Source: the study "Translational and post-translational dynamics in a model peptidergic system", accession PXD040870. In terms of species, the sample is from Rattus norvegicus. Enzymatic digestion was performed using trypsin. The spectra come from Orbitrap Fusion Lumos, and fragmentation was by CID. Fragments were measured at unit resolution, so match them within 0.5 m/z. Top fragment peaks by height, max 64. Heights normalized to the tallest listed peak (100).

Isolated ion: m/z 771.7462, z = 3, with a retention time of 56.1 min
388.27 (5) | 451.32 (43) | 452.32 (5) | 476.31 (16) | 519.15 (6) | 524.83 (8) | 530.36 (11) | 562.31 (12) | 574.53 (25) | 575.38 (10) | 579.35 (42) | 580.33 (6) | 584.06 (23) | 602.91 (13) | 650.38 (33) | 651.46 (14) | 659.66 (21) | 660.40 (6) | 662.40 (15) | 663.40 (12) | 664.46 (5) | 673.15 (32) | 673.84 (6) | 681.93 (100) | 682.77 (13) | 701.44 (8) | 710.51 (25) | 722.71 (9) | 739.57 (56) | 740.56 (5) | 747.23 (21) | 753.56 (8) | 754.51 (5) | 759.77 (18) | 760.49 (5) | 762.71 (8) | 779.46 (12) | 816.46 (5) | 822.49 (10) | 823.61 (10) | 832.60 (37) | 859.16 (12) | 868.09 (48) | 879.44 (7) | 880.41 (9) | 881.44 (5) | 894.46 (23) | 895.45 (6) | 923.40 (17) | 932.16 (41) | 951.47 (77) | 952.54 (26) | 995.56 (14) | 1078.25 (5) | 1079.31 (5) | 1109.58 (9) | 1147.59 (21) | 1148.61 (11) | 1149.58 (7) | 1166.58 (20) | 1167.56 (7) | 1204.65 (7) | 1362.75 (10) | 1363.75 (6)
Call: K(tmtpro)PEYEPVGNTDEAQK(tmtpro) (confidence 0.80) or (tmtpro)-KPEYEPVGNTDEAQK(tmtpro) (confidence 0.15)
Too few site-determining ions to place the modification firmly.
Assigned peaks (top candidate):
388.27 (5) <?> | 451.32 (43) <y1> | 452.32 (5) <y1 13C> | 476.31 (16) <b5 2+> | 519.15 (6) <?> | 524.83 (8) <b6 2+> | 530.36 (11) <b2> | 562.31 (12) <y2-NH3> | 574.53 (25) <b7 2+> | 575.38 (10) <?> | 579.35 (42) <y2> | 580.33 (6) <y2 13C> | 584.06 (23) <y8 2+> | 602.91 (13) <b8 2+> | 650.38 (33) <y3> | 651.46 (14) <y3 13C> | 659.66 (21) <b9 2+> | 660.40 (6) <?> | 662.40 (15) <?> | 663.40 (12) <?> | 664.46 (5) <?> | 673.15 (32) <?> | 673.84 (6) <?> | 681.93 (100) <y10 2+> | 682.77 (13) <?> | 701.44 (8) <b10-H2O 2+> | 710.51 (25) <b10 2+> | 722.71 (9) <?> | 739.57 (56) <?> | 740.56 (5) <?> | 747.23 (21) <?> | 753.56 (8) <?> | 754.51 (5) <?> | 759.77 (18) <?> | 760.49 (5) <?> | 762.71 (8) <?> | 779.46 (12) <y4> | 816.46 (5) <?> | 822.49 (10) <b4> | 823.61 (10) <b12-H2O 2+> | 832.60 (37) <b12 2+> | 859.16 (12) <?> | 868.09 (48) <b13 2+> | 879.44 (7) <?> | 880.41 (9) <?> | 881.44 (5) <?> | 894.46 (23) <y5> | 895.45 (6) <y5 13C> | 923.40 (17) <?> | 932.16 (41) <b14 2+> | 951.47 (77) <b5> | 952.54 (26) <b5 13C> | 995.56 (14) <y6> | 1078.25 (5) <?> | 1079.31 (5) <?> | 1109.58 (9) <y7> | 1147.59 (21) <b7> | 1148.61 (11) <b7 13C> | 1149.58 (7) <?> | 1166.58 (20) <y8> | 1167.56 (7) <y8 13C> | 1204.65 (7) <b8> | 1362.75 (10) <y10> | 1363.75 (6) <y10 13C>